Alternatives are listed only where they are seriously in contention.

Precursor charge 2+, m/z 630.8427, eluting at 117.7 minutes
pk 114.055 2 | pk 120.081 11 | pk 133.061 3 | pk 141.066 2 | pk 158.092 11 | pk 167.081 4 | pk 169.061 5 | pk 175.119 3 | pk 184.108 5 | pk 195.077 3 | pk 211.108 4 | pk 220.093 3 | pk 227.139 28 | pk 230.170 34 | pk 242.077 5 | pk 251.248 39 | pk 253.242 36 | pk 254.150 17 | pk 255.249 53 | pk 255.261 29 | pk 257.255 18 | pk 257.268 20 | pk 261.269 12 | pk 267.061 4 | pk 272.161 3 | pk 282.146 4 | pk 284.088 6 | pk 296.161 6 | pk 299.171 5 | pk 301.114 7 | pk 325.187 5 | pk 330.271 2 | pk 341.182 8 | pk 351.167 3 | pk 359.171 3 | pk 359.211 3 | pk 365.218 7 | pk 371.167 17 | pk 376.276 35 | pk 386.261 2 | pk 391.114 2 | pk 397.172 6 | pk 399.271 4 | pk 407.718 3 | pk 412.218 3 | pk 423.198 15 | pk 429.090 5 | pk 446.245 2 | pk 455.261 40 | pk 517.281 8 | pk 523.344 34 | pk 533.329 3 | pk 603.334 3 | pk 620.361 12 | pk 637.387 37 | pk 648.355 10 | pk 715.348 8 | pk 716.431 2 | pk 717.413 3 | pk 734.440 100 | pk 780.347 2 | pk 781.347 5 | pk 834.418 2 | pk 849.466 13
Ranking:
1) [Acetyl]-ALNADPNFK[TMT6plex]: secure
Modifications: acetylation on the N-terminus and a TMT 6/10/11-plex tag on K9; Molecular formula: C54[13C]4H90N13[15N]O17; Calculated mass: 1259.6713 Da; Precursor mass error: -0.4 ppm; Share of listed intensity explained: 43%; Backbone bonds with an ion: 8 of 8; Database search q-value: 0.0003; Taxon: Cyprinodon variegatus
Peak annotations:
* 376.276 = y1 +K[TMT6plex]
* 523.344 = y2 +F
* 637.387 = y3 +N
* 734.440 = y4 +P
* 849.466 = y5 +D
* 114.055 = b1 +[Acetyl]-A
* 227.139 = b2 +L
* 341.182 = b3 +N
* 412.218 = b4 +A
* 620.361 = y3-NH3
* 716.431 = y4-H2O
* 717.413 = y4-NH3
* 359.211 = y4-NH3++
* 299.171 = int LNA
* 301.114 = int NAD
* 359.171 = int PNF
* 120.081 = imm. F
* 230.170 = tag ion

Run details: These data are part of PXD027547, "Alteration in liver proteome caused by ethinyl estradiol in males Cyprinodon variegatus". Origin (species): Cyprinodon variegatus. Recorded for this sample: run type: fraction series; material: liver; sex: male; TMT mix: 5 ethinyl estradiol 100 ng/L pools and 5 solvent control (DMSO) pools; time: 7 days exposure. For digestion, trypsin was used. Measured on LTQ Orbitrap Elite.